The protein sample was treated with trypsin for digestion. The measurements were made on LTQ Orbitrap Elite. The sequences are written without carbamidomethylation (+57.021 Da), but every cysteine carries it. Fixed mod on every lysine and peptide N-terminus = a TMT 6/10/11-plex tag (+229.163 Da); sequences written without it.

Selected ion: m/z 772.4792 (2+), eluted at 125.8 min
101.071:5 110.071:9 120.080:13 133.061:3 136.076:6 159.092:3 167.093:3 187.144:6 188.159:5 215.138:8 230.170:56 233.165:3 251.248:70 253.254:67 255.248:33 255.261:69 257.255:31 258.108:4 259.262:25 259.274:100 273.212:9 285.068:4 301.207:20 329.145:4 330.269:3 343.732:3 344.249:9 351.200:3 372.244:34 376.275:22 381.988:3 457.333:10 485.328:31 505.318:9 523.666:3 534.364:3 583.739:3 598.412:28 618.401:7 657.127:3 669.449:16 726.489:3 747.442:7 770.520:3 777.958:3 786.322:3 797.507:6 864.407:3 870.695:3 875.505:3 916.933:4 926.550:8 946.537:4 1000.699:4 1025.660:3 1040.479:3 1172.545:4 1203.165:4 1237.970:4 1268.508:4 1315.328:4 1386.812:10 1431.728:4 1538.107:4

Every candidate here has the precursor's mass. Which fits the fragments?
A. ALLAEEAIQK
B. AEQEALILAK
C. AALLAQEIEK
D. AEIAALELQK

C, i.e. AALLAQEIEK. Matched b and y ions by option: 4 for A, 2 for B, 13 for C and 2 for D.

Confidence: 99%
Peak annotations: 376.275: y1+; 505.318: y2+; 618.401: y3+; 747.442: y4+; 875.505: y5+; 946.537: y6+; 301.207: b1+; 372.244: b2+; 485.328: b3+; 598.412: b4+; 669.449: b5+; 797.507: b6+; 926.550: b7+; 273.212: a1+; 344.249: a2+; 457.333: a3+; 329.145: AQE internal; 101.071: Imm-Q; 230.170: whole tag